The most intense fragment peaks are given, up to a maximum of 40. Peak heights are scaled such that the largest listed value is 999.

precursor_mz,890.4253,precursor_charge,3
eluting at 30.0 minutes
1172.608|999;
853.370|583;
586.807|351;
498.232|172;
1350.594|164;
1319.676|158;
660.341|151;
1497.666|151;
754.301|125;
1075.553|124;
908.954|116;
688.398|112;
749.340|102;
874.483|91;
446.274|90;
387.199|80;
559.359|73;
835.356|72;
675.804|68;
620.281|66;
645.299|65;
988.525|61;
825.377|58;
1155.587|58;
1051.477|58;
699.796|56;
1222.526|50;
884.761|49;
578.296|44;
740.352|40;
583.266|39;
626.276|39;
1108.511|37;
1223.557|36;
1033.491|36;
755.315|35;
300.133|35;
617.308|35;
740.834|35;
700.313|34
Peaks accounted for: y4+ = 446.274, y5+ +L = 559.359, y6+ +E = 688.398, y7+ +W = 874.483, y8+ +N = 988.525, y9+ +S = 1075.553, y10+ +P = 1172.608, y10++ = 586.807, y11+ +F = 1319.676, y11++ = 660.341, y17++ = 908.954, b7+ = 754.301, b8+ +V = 853.370, b10+ +PT = 1051.477, b12++ +GG = 583.266, b13+ +G = 1222.526, b14+ +Q = 1350.594, b14++ = 675.804, b15+ +F = 1497.666, b15++ = 749.340, y10-NH3+ = 1155.587, y10-NH3++ = 578.296, b8-H2O+ = 835.356, a8+ = 825.377, precursor-NH3+++ = 884.761, int(GGGQ) = 300.133, int(PTGGGQ) = 498.232
Proposed sequence: VEGHTDDVPTGGGQFPSNWELSLAR (very high, 99%)
Molecular formula: C116H173N33O40
Mass error: +0.9 ppm
Intensity explained: 88%
From protein: Chemotaxis protein MotB (MXAN_0855, Q1DE07)
Precursor neutral mass: 2668.254 Da

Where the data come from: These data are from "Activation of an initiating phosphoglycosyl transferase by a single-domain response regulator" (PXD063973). organism=Myxococcus xanthus DK 1622. Cells grown exponentially in 1% CTT broth; whole-cell SLS lysis, trypsin digest and DIA, or biotin labelling, streptavidin pull-down and on-bead digest with DDA; nanoLC C18, Orbitrap Exploris 480, HCD. Recorded for this sample: strain: DK1622 background; material: cells. Protein cleavage by trypsin. Data were collected with HCD fragmentation on Orbitrap Exploris 480.